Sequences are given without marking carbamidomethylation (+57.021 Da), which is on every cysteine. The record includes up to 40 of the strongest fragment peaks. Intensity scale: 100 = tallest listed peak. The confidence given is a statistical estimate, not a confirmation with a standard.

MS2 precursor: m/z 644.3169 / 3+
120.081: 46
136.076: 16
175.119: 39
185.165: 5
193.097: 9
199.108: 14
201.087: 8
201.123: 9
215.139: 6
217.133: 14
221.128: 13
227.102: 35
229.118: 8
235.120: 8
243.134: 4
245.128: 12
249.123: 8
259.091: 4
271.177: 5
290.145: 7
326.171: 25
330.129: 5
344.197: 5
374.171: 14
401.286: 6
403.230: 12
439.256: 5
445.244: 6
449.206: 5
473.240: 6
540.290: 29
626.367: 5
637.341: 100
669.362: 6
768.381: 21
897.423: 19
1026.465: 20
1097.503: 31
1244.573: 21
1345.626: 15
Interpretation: FPEVLTFAEEMPHIDR (99%)
Precursor error: -0.3 ppm
Matched intensity: 91%
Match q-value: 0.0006
Neutral mass: 1929.929 Da
Residues whose order the peaks leave open: F1-P2
What each peak is:
120.081,imm. F
175.119,y1
199.108,internal-PE-28
201.087,internal-AE
201.123,internal-EV-28
215.139,internal-LT
217.133,a2
221.128,internal-TF-28
227.102,internal-PE
229.118,internal-EV
235.120,internal-PH
245.128,b2
249.123,internal-TF
259.091,internal-EE
290.145,y2
326.171,internal-PEV
330.129,internal-AEE
374.171,b3
403.230,y3
439.256,internal-PEVL
445.244,a4
449.206,internal-TFAE
473.240,b4
540.290,y4
637.341,y5
669.362,b6-18
768.381,y6
897.423,y7
1026.465,y8
1097.503,y9
1244.573,y10
1345.626,y11

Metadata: Organisms in this study: Spodoptera frugiperda and Trichoplusia ni. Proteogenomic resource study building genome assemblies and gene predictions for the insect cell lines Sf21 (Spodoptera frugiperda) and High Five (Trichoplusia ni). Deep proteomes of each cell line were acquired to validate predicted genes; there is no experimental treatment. Sample conditions: strain: Sf21; material: cells; extract: tryptic peptides, high pH reversed-phase prefractionated; method: MaxQuant Andromeda peak list, HCD FTMS. The digesting enzyme was trypsin. Fragment m/z values are singly charged equivalents where a charge could be assigned, and as recorded otherwise.